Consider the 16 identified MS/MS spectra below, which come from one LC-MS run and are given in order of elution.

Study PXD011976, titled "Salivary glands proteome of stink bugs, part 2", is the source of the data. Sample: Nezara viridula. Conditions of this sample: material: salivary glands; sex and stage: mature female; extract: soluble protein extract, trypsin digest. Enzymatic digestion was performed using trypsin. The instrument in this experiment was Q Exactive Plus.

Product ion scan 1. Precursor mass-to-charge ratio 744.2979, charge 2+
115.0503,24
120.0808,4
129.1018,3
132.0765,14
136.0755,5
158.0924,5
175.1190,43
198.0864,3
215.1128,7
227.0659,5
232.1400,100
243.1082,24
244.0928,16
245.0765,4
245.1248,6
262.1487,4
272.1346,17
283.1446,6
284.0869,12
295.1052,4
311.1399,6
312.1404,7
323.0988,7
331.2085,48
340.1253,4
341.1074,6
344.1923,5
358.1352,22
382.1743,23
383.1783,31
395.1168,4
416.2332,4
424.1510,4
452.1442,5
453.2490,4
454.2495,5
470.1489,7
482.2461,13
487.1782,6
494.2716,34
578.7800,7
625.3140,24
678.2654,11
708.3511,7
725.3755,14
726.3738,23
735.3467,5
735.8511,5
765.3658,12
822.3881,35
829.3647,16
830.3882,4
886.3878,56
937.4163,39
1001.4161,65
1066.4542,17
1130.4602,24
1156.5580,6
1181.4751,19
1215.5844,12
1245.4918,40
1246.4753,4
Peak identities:
* 175.12 = y1
* 232.14 = y2
* 331.21 = y3
* 494.27 = y4
* 625.31 = y5
* 829.36 = y7
* 886.39 = y8
* 1001.42 = y9
* 1130.46 = y10
* 1245.49 = y11
* 115.05 = b2
* 243.11 = b3
* 358.14 = b4
* 487.18 = b5
* 158.09 = y1-NH3
* 708.35 = y6-CH4SO
* 765.37 = y7-CH4SO
* 822.39 = y8-CH4SO
* 937.42 = y9-CH4SO
* 1066.45 = y10-CH4SO
* 678.27 = y12-H2O^2+
* 340.13 = b4-H2O
* 341.11 = b4-NH3
* 470.15 = b5-NH3
* 215.11 = a3
* 227.07 = internal DE-H2O
* 244.09 = internal QD
* 245.08 = internal DE
* 136.08 = immonium Y
Best candidate: GGQDEDGGM(ox)MYVGR 98%
Intensity explained: 71%; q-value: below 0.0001; Observed mass: 1486.581 Da; Order not fixed by the main ion series: G8-M9

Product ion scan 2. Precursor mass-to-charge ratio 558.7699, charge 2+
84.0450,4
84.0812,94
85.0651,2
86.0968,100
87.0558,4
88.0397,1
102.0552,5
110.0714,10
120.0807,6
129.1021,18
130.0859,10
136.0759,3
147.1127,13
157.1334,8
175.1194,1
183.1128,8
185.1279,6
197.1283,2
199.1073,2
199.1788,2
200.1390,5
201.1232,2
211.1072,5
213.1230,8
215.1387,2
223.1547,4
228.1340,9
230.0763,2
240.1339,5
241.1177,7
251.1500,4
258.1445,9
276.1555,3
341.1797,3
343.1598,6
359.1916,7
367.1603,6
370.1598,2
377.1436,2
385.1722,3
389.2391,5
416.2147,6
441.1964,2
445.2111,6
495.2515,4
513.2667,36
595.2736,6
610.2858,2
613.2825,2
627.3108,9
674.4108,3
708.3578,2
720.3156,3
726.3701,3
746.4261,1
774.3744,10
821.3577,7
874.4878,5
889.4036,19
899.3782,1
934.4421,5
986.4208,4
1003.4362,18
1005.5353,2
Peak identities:
* 147.11 = y1
* 359.19 = y3
* 416.21 = y4
* 513.27 = y5
* 627.31 = y6
* 774.37 = y7
* 889.40 = y8
* 445.21 = y8^2+
* 1003.44 = y9
* 228.13 = b2
* 343.16 = b3
* 129.10 = y1-H2O
* 130.09 = y1-NH3
* 341.18 = y3-H2O
* 495.25 = y5-H2O
* 610.29 = y6-NH3
* 986.42 = y9-NH3
* 211.11 = b2-NH3
* 200.14 = a2
* 230.08 = internal ND
* 367.16 = internal PGPD
* 377.14 = internal NDF
* 84.08 = immonium K-NH3
* 86.10 = immonium L/I
* 87.06 = immonium N
* 88.04 = immonium D
* 120.08 = immonium F
Best candidate: INDFNPGPDK 99%
Intensity explained: 73%; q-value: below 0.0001; Observed mass: 1115.525 Da; Order not fixed by the main ion series: P8-D9

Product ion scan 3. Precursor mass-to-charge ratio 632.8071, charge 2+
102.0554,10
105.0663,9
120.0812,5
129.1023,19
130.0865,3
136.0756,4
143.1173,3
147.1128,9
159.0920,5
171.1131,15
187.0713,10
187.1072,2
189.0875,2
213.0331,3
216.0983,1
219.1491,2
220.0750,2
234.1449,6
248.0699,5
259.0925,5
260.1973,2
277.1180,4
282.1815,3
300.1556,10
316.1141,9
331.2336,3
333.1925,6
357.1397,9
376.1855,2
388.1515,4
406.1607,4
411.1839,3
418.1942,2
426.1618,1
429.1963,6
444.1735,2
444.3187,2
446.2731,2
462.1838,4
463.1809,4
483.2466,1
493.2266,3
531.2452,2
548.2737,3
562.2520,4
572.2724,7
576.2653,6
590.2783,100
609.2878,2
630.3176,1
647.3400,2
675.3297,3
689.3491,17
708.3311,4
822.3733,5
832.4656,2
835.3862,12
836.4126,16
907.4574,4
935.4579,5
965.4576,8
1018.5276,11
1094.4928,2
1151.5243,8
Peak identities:
* 147.11 = y1
* 234.14 = y2
* 493.23 = y5
* 590.28 = y6
* 689.35 = y7
* 836.41 = y8
* 965.46 = y9
* 1094.49 = y10
* 1151.52 = y11
* 171.11 = b2
* 300.16 = b3
* 429.20 = b4
* 576.27 = b5
* 675.33 = b6
* 129.10 = y1-H2O
* 130.09 = y1-NH3
* 418.19 = y4-H2O
* 572.27 = y6-H2O
* 411.18 = b4-H2O
* 143.12 = a2
* 548.27 = a5
* 647.34 = a6
* 187.07 = internal GE
* 259.09 = internal EE
* 277.12 = internal EF
* 316.11 = internal GEE
* 357.14 = internal PGSD
* 376.19 = internal EFV
* 388.15 = internal EEF-H2O
* 406.16 = internal EEF
* 444.17 = internal PGSDS
* 463.18 = internal GEEF
* 102.06 = immonium E
* 120.08 = immonium F
Best candidate: LGEEFVPGSDSK 99%
Intensity explained: 74%; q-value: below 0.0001; Observed mass: 1263.600 Da; Order not fixed by the main ion series: G8-D10
Likely interfering peptide: SC(cam)GEEC(cam)VIAIK, 2+, precursor 633.30. Ions: b2 248.07, y2 260.20, y3 331.23, y4 444.32, y7 832.47, y9 1018.53

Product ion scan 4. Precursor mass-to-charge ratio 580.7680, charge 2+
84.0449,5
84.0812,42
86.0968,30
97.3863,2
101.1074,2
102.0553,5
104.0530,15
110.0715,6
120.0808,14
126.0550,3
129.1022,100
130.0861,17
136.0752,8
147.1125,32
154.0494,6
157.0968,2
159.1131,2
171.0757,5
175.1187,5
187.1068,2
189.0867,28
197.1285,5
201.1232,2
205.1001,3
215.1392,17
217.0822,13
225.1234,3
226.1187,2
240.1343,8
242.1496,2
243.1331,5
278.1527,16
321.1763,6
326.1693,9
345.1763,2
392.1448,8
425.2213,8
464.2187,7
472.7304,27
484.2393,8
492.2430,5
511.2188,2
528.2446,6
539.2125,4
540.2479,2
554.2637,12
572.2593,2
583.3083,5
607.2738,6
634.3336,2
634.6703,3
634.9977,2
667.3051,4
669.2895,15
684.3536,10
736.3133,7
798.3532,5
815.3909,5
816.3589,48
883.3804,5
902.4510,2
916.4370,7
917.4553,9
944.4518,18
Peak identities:
* 147.11 = y1
* 278.15 = y2
* 425.22 = y3
* 554.26 = y4
* 669.29 = y5
* 816.36 = y6
* 944.45 = y7
* 472.73 = y7^2+
* 217.08 = b2
* 345.18 = b3
* 492.24 = b4
* 607.27 = b5
* 736.31 = b6
* 883.38 = b7
* 129.10 = y1-H2O
* 130.09 = y1-NH3
* 798.35 = y6-H2O
* 464.22 = y7-NH3^2+
* 528.24 = y8-H2O^2+
* 189.09 = a2
* 572.26 = precursor-NH3^2+
* 392.14 = internal FDE
* 539.21 = internal FDEF
* 84.04 = immonium E-H2O
* 84.08 = immonium K-NH3
* 101.11 = immonium K
* 102.06 = immonium E
* 104.05 = immonium M
* 120.08 = immonium F
Best candidate: SEKFDEFMK 99%
Intensity explained: 71%; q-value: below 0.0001; Observed mass: 1159.521 Da; Order not fixed by the main ion series: S1-E2

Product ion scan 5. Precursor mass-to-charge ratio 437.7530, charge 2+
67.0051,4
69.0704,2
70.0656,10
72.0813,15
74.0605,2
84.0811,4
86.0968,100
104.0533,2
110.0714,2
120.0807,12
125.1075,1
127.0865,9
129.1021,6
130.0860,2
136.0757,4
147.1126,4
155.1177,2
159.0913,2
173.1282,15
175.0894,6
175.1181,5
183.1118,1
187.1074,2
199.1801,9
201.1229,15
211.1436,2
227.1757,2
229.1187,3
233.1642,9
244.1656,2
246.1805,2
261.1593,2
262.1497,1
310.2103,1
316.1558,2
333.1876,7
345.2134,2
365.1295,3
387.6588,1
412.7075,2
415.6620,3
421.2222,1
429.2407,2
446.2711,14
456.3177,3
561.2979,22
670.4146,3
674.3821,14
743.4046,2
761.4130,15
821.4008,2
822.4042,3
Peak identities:
* 175.12 = y1
* 262.15 = y2
* 333.19 = y3
* 446.27 = y4
* 561.30 = y5
* 674.38 = y6
* 761.41 = y7
* 201.12 = b2
* 743.40 = y7-H2O
* 183.11 = b2-H2O
* 173.13 = a2
* 229.12 = internal ID
* 86.10 = immonium L/I
Best candidate: LSIDLASR 99%
Intensity explained: 60%; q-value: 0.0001; Observed mass: 873.491 Da; Order not fixed by the main ion series: none

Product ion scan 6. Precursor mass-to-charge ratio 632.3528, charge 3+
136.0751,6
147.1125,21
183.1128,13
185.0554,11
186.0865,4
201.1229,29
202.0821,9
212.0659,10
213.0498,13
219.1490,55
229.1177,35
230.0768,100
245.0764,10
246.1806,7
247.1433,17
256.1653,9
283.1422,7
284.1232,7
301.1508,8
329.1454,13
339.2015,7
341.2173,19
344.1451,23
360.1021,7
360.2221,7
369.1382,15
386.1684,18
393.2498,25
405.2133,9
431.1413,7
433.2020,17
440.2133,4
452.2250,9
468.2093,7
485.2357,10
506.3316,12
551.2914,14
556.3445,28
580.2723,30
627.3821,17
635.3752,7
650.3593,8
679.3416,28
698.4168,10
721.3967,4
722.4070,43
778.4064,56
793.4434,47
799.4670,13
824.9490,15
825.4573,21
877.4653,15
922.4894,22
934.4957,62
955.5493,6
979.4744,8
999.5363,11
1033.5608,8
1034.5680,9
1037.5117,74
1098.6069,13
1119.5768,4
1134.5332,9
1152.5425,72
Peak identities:
* 147.11 = y1
* 360.22 = y4
* 556.34 = y6
* 627.38 = y7
* 698.42 = y8
* 799.47 = y9
* 999.54 = y11
* 1098.61 = y12
* 824.95 = y18^2+
* 247.14 = b2
* 201.12 = y2-NH3
* 219.15 = a2
* 825.46 = y18^2+ M+1
Best candidate: FVTAAAHVVAETAAPVAAAK 90%
Intensity explained: 21%; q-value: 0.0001; Observed mass: 1894.037 Da; Order not fixed by the main ion series: F1-V2, T3-V8, A10-E11, P15-V16
Likely interfering peptide: DNVGVVVFGNDK, 2+, precursor 631.82. Ions: b2 230.08, b3 329.15, b4 386.17, y4 433.20, b5 485.24, y5 580.27, y6 679.34, y7 778.41, y9 934.50, y10 1033.56

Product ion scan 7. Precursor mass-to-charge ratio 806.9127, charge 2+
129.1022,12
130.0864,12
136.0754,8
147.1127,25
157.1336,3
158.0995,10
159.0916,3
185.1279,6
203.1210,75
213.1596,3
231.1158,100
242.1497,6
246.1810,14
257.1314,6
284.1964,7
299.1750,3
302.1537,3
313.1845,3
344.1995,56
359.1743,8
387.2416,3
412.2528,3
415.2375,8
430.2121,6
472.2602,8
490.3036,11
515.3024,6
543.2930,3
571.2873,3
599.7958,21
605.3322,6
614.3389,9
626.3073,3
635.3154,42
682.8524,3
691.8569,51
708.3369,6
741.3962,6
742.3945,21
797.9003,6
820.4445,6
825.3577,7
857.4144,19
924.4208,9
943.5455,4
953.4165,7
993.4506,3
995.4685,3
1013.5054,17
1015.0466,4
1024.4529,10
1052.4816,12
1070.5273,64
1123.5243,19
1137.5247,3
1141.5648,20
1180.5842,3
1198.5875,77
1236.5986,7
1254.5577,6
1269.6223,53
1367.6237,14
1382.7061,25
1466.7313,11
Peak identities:
* 147.11 = y1
* 246.18 = y2
* 490.30 = y4
* 605.33 = y5
* 742.39 = y6
* 857.41 = y7
* 1013.51 = y9
* 1070.53 = y10
* 1141.56 = y11
* 571.29 = y11^2+
* 1198.59 = y12
* 599.80 = y12^2+
* 1269.62 = y13
* 635.32 = y13^2+
* 1382.71 = y14
* 691.86 = y14^2+
* 741.40 = y15^2+
* 231.12 = b2
* 344.20 = b3
* 415.24 = b4
* 472.26 = b5
* 543.29 = b6
* 1123.52 = b12
* 1254.56 = b13
* 129.10 = y1-H2O
* 130.09 = y1-NH3
* 1180.58 = y12-H2O
* 626.31 = y13-H2O^2+
* 682.85 = y14-H2O^2+
* 203.12 = a2
* 387.24 = a4
* 515.30 = a6
* 797.90 = precursor-H2O^2+
* 157.13 = internal LA-CO
* 185.13 = internal LA
* 213.16 = internal VL
* 242.15 = internal LAG
* 284.20 = internal VLA
* 313.18 = internal LAGA
Best candidate: MVLAGAGGVDHDMLVK 99%
Intensity explained: 84%; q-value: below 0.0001; Observed mass: 1611.811 Da; Order not fixed by the main ion series: G8-V9

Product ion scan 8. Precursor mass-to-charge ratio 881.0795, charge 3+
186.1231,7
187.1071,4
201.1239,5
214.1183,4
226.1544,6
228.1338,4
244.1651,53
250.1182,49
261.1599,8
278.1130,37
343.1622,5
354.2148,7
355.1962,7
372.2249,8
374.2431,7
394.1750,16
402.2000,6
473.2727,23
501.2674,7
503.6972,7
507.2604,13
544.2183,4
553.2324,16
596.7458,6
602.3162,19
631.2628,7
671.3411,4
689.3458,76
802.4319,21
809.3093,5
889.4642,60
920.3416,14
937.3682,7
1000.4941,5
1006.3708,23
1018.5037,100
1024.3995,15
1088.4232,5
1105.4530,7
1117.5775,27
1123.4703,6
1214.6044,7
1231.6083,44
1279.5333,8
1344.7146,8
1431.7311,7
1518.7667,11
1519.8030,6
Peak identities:
* 244.17 = y2
* 372.22 = y3
* 473.27 = y4
* 602.32 = y5
* 689.35 = y6
* 802.43 = y7
* 889.46 = y8
* 1018.50 = y9
* 1117.58 = y10
* 1231.61 = y11
* 1344.71 = y12
* 1431.73 = y13
* 1518.77 = y14
* 278.11 = b2
* 809.31 = b7
* 937.37 = b9
* 1024.40 = b10
* 1123.47 = b11
* 226.15 = y2-H2O
* 354.21 = y3-H2O
* 355.20 = y3-NH3
* 228.13 = y4-H2O^2+
* 671.34 = y6-H2O
* 1000.49 = y9-H2O
* 1214.60 = y11-NH3
* 920.34 = b9-NH3
* 1105.45 = b11-H2O
* 1279.53 = b13-H2O
* 250.12 = a2
* 186.12 = internal NV-CO
* 187.11 = internal SV
* 201.12 = internal SL
* 214.12 = internal NV
* 343.16 = internal NVE
* 402.20 = internal SSLN
Best candidate: NYSQDNSGASVSSLNVESLSETQPK 99%
Intensity explained: 84%; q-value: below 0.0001; Observed mass: 2640.217 Da; Order not fixed by the main ion series: N1-Y2, S3-S7, G8-A9, P24-K25

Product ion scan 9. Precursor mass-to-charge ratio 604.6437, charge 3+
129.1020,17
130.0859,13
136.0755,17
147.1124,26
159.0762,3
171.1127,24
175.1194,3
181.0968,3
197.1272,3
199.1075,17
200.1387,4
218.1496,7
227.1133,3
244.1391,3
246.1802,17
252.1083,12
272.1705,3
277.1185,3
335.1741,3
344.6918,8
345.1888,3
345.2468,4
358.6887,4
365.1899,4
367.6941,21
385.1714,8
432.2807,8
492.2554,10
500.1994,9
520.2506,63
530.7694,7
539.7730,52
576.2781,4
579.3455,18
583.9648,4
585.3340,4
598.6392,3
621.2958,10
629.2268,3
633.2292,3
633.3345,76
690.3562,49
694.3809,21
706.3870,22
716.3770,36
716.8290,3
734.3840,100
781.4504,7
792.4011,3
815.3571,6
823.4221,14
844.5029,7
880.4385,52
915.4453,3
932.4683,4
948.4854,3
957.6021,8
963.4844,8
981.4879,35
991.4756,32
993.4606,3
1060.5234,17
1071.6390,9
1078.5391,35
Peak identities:
* 147.11 = y1
* 246.18 = y2
* 345.25 = y3
* 432.28 = y4
* 579.35 = y5
* 694.38 = y6
* 823.42 = y7
* 880.44 = y8
* 981.49 = y9
* 1078.54 = y10
* 539.77 = y10^2+
* 244.14 = b2
* 520.25 = b4
* 633.33 = b5
* 734.38 = b6
* 367.69 = b6^2+
* 129.10 = y1-H2O
* 130.09 = y1-NH3
* 963.48 = y9-H2O
* 1060.52 = y10-H2O
* 530.77 = y10-H2O^2+
* 227.11 = b2-NH3
* 716.38 = b6-H2O
* 358.69 = b6-H2O^2+
* 915.45 = b8-NH3
* 492.26 = a4
* 706.39 = a6
* 598.64 = precursor-H2O^3+
* 159.08 = internal TG
* 171.11 = internal TP-CO
* 181.10 = internal TP-H2O
* 199.11 = internal TP
* 277.12 = internal FE
* 385.17 = internal PTGE
* 500.20 = internal PTGED
Best candidate: SRFEITPTGEDFSVVK 99%
Intensity explained: 77%; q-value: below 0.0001; Observed mass: 1810.909 Da; Order not fixed by the main ion series: S1-R2, F3-E4

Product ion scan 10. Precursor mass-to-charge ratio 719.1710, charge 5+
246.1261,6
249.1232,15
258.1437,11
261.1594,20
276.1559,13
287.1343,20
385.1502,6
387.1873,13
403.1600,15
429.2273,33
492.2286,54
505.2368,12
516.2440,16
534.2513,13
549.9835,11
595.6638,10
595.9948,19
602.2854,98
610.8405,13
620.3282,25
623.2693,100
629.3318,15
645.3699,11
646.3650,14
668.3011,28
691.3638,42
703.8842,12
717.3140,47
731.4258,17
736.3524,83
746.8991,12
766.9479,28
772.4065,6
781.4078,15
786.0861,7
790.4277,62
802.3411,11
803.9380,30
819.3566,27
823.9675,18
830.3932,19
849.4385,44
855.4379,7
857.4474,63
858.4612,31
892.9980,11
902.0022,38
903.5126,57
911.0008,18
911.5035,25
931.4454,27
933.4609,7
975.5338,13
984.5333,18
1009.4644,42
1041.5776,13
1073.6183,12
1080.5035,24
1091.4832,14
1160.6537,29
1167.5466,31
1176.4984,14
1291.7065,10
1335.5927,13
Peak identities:
* 276.16 = y2
* 492.23 = y4
* 623.27 = y5
* 736.35 = y6
* 849.44 = y7
* 1009.46 = y8
* 505.24 = y8^2+
* 1080.50 = y9
* 1167.55 = y10
* 731.43 = b14^2+
* 766.95 = b15^2+
* 823.97 = b16^2+
* 911.00 = b18^2+
* 984.53 = b19^2+
* 258.14 = y2-H2O
* 387.19 = y3-H2O
* 902.00 = b18-H2O^2+
* 975.53 = b19-H2O^2+
* 911.50 = b18^2+ M+1
Best candidate: LKPAFIKPHGTVTAANSSFLTDGASAC(cam)LIMSEEK 90%
Intensity explained: 38%; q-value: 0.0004; Observed mass: 3590.819 Da; Order not fixed by the main ion series: L1-A14, L20-A24, S31-E32, E33-K34
Likely interfering peptide: SQAAAENFPFC(cam)TIDPNESR, 3+, precursor 718.66. Ions: b3 287.13, y5 602.29, y6 717.31, b8 819.36, y7 830.39, y8 931.45, y11 1335.59

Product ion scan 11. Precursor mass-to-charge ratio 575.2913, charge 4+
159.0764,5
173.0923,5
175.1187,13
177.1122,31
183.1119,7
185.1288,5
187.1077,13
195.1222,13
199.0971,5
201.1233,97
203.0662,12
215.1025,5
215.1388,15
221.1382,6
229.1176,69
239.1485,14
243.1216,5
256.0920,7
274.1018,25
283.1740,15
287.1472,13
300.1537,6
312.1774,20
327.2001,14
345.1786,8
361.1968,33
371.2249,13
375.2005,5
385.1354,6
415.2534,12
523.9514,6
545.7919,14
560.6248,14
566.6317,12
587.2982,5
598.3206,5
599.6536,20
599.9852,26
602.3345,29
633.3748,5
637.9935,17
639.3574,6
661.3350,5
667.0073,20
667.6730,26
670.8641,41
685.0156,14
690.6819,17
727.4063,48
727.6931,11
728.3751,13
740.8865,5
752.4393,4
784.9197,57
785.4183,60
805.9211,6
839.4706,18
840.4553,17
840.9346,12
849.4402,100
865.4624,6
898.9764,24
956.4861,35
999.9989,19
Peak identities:
* 175.12 = y1
* 361.20 = y2
* 587.30 = y4
* 545.79 = y8^2+
* 602.33 = y9^2+
* 670.86 = y10^2+
* 727.41 = y11^2+
* 784.92 = y12^2+
* 849.44 = y13^2+
* 566.63 = y13^3+
* 898.98 = y14^2+
* 599.65 = y14^3+
* 956.49 = y15^2+
* 637.99 = y15^3+
* 1000.00 = y16^2+
* 667.01 = y16^3+
* 690.68 = y17^3+
* 229.12 = b2
* 300.15 = b3
* 840.93 = y13-NH3^2+
* 201.12 = a2
* 159.08 = internal AS
* 185.13 = internal AL
* 187.11 = internal DV-CO
* 203.07 = internal SD
* 215.10 = internal DV
* 256.09 = internal ASD-H2O
* 274.10 = internal ASD
* 599.99 = y14^3+ M+1
* 785.42 = y12^2+ M+1
Best candidate: VEASDVEDLHLYALRPEWR 99%
Intensity explained: 70%; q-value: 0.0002; Observed mass: 2297.136 Da; Order not fixed by the main ion series: V1-E2, Y12-R15, P16-E17

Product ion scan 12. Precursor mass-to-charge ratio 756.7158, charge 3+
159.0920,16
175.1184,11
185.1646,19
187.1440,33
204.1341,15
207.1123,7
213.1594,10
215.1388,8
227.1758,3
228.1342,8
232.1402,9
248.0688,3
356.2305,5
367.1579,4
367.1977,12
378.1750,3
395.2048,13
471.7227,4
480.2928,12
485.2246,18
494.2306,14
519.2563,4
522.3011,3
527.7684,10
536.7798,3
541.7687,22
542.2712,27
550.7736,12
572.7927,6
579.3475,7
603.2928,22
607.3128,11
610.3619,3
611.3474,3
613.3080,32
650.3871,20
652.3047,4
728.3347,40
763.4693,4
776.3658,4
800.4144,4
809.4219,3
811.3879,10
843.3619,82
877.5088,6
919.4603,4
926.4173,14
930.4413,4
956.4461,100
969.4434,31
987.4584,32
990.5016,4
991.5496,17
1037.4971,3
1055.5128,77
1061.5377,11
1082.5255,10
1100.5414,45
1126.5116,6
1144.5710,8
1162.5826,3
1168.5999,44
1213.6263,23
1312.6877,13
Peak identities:
* 175.12 = y1
* 232.14 = y2
* 395.20 = y3
* 542.27 = y4
* 613.31 = y5
* 728.33 = y6
* 843.36 = y7
* 956.45 = y8
* 1055.51 = y9
* 1168.60 = y10
* 356.23 = b3
* 603.29 = b5
* 987.46 = b9
* 494.23 = b9^2+
* 1100.54 = b10
* 550.77 = b10^2+
* 1213.63 = b11
* 607.31 = b11^2+
* 1312.69 = b12
* 378.18 = y3-NH3
* 1037.50 = y9-H2O
* 519.26 = y9-H2O^2+
* 969.44 = b9-H2O
* 485.22 = b9-H2O^2+
* 1082.53 = b10-H2O
* 541.77 = b10-H2O^2+
* 185.16 = internal IV-CO
* 187.14 = internal TI-CO
* 213.16 = internal IV
* 215.14 = internal TI
* 227.18 = internal II
* 228.13 = internal QV
* 248.07 = internal SC(cam)
Best candidate: KQVSC(cam)PEGTIIVIDDAFYGR 99%
Intensity explained: 77%; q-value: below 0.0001; Observed mass: 2267.126 Da; Order not fixed by the main ion series: K1-V3, S4-C5, P6-T9

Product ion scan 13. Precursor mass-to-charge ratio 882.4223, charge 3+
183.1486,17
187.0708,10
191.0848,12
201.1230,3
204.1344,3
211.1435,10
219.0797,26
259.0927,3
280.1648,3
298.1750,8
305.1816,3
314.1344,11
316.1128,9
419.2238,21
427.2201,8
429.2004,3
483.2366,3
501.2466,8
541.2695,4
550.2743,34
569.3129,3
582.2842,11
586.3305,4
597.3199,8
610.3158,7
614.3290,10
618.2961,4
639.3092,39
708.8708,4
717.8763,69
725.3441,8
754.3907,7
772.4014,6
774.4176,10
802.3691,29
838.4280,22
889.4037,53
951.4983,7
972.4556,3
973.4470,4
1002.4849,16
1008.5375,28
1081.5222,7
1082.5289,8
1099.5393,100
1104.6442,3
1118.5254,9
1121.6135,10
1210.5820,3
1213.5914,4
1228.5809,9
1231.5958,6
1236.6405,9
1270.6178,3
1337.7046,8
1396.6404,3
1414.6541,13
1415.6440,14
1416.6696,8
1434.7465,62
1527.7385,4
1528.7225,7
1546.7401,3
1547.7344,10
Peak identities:
* 204.13 = y2
* 305.18 = y3
* 419.22 = y5
* 582.28 = y6
* 639.31 = y7
* 802.37 = y8
* 889.40 = y9
* 1002.48 = y10
* 1099.54 = y11
* 550.27 = y11^2+
* 1228.58 = y12
* 1414.65 = y14
* 1527.74 = y15
* 501.25 = b5
* 614.33 = b6
* 772.40 = b8
* 1118.53 = b11
* 1231.60 = b12
* 1546.74 = b15
* 1081.52 = y11-H2O
* 1082.53 = y11-NH3
* 541.27 = y11-H2O^2+
* 1210.58 = y12-H2O
* 1396.64 = y14-H2O
* 483.24 = b5-H2O
* 754.39 = b8-H2O
* 972.46 = b10-H2O
* 1213.59 = b12-H2O
* 1270.62 = b13-H2O
* 1528.72 = b15-H2O
* 586.33 = a6
* 183.15 = internal PL-CO
* 187.07 = internal GE
* 191.08 = internal SM-CO
* 201.12 = internal LS
* 211.14 = internal PL
* 219.08 = internal SM
* 259.09 = internal EE
* 280.16 = internal PLS-H2O
* 298.18 = internal PLS
* 316.11 = internal GEE
* 427.22 = internal EPLS
* 429.20 = internal LGEE
Best candidate: VGWSALGTSMQLGEEPLSYGYGGTGK 99%
Intensity explained: 64%; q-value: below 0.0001; Observed mass: 2644.245 Da; Order not fixed by the main ion series: V1-A5, G7-T8, S9-Q11, G13-E14, G25-K26

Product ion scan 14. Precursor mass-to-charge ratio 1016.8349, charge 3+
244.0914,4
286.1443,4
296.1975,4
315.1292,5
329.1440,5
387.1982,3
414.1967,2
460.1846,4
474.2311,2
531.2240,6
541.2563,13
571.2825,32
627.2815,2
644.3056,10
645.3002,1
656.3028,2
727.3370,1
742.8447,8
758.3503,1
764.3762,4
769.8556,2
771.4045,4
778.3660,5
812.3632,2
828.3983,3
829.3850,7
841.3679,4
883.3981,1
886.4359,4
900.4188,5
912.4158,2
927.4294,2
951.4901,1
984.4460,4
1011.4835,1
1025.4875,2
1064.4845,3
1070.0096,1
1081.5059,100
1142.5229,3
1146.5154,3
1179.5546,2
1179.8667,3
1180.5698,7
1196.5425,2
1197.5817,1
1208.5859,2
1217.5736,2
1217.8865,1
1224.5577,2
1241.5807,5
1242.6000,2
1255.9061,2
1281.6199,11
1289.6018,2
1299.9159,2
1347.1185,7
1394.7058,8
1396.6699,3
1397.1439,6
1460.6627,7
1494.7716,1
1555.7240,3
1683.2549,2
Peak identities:
* 764.38 = y6
* 927.43 = y7
* 984.45 = y8
* 1081.51 = y9
* 541.26 = y9^2+
* 1180.57 = y10
* 1281.62 = y11
* 1394.71 = y12
* 329.14 = b3
* 460.18 = b4
* 531.22 = b5
* 644.31 = b6
* 758.35 = b7
* 829.39 = b8
* 900.42 = b9
* 1142.52 = b12
* 1241.58 = b13
* 1555.72 = b16
* 1064.48 = y9-NH3
* 627.28 = b6-NH3
* 812.36 = b8-NH3
* 883.40 = b9-NH3
* 1224.56 = b13-NH3
* 244.09 = internal NE
* 315.13 = internal NEA
* 414.20 = internal AVNE
Best candidate: AQEMAINAAGNAVNEAVITVPGYFNQAER 99%
Intensity explained: 61%; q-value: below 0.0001; Observed mass: 3047.483 Da; Order not fixed by the main ion series: A1-E3, G10-A12, N14-A16, F24-R29

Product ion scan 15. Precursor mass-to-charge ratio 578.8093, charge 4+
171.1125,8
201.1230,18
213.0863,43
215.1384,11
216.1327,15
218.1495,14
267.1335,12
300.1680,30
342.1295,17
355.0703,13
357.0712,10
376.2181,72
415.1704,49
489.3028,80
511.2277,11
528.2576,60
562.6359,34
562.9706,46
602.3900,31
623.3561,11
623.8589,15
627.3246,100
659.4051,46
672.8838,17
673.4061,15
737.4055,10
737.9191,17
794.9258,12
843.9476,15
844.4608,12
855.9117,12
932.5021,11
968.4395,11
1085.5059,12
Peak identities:
* 218.15 = y2
* 376.22 = y4
* 489.30 = y5
* 602.39 = y6
* 623.36 = y12^2+
* 672.88 = y13^2+
* 737.41 = y14^2+
* 794.93 = y15^2+
* 562.64 = y16^3+
* 415.17 = b3
* 528.26 = b4
* 627.32 = b5
* 968.44 = b8
* 855.91 = b15^2+
* 201.12 = y2-NH3
* 511.23 = b4-NH3
* 213.09 = internal PD
* 216.13 = internal SK
* 342.13 = internal PDE
* 562.97 = y16^3+ M+1
* 623.86 = y12^2+ M+1
Best candidate: YNHLVPDEVSKVEEAIISAAK 99%
Intensity explained: 76%; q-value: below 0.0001; Observed mass: 2311.208 Da; Order not fixed by the main ion series: Y1-H3, S10-A15, S18-A19, A20-K21

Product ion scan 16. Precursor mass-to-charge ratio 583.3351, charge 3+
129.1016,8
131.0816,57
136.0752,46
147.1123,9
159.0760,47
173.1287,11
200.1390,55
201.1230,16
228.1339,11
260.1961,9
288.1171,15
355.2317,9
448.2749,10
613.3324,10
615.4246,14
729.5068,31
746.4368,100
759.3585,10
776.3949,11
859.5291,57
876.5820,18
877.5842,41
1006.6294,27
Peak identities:
* 147.11 = y1
* 448.27 = y4
* 746.44 = y7
* 859.53 = y8
* 228.13 = b2
* 613.33 = b6
* 776.39 = b7
* 129.10 = y1-H2O
* 759.36 = b7-NH3
* 200.14 = a2
* 173.13 = internal TV-CO
* 201.12 = internal TV
* 136.08 = immonium Y
Best candidate: NITVGQYLLGQLTLSK 90%
Intensity explained: 57%; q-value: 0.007; Observed mass: 1746.983 Da; Order not fixed by the main ion series: N1-I2, T3-Q6, G10-L12, T13-S15